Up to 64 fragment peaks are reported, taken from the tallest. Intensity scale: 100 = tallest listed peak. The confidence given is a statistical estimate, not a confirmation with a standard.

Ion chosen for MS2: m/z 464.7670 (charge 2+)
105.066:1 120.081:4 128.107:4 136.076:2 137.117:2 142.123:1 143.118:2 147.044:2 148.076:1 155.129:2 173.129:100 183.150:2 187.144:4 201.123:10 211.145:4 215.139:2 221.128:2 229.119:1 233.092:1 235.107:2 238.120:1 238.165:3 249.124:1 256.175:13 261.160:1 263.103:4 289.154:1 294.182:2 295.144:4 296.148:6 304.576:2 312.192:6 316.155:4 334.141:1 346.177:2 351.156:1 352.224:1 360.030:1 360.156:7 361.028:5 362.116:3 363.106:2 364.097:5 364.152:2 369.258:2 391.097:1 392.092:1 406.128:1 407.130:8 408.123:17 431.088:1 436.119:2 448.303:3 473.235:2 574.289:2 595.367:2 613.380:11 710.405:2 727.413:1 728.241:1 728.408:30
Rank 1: SIDFPLTK(+8.01) (0.98)
Modifications: a heavy SILAC label on K8
Chemical formula: C37[13C]6H69N7[15N]2O13
Calculated mass: 927.5157 Da
Explained intensity: 70%
Cleavages seen: 5 of 7
Species: Homo sapiens
Precursor neutral mass: 927.519 Da
Residues the ladder does not order: S1-I2, F4-P5
Fragment ions:
  173.129 a2
  728.408 y6
  256.175 y2
  613.380 y5
  201.123 b2
  360.156 int. DFP
  312.192 int. PLT
  120.081 immonium F
  211.145 int. PL
  187.144 int. LT-CO
  263.103 int. DF
  316.155 b3
  448.303 y4-H2O
  238.165 y2-H2O
  183.150 int. PL-CO
  235.107 int. DF-CO
  294.182 int. PLT-H2O
  155.129 y1
  595.367 y5-H2O
  137.117 y1-H2O
  369.258 y3
  215.139 int. LT
  229.119 int. ID

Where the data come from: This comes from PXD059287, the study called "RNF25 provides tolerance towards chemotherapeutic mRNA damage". In terms of species, the sample is from Homo sapiens. Conditions of this sample: strain: HAP1; material: cells; dose: 5 µM; time: 4 hours; extract: diGly (ubiquitin remnant) peptide enrichment. The enzyme used for digestion was trypsin. Acquisition: HCD on Q Exactive Plus.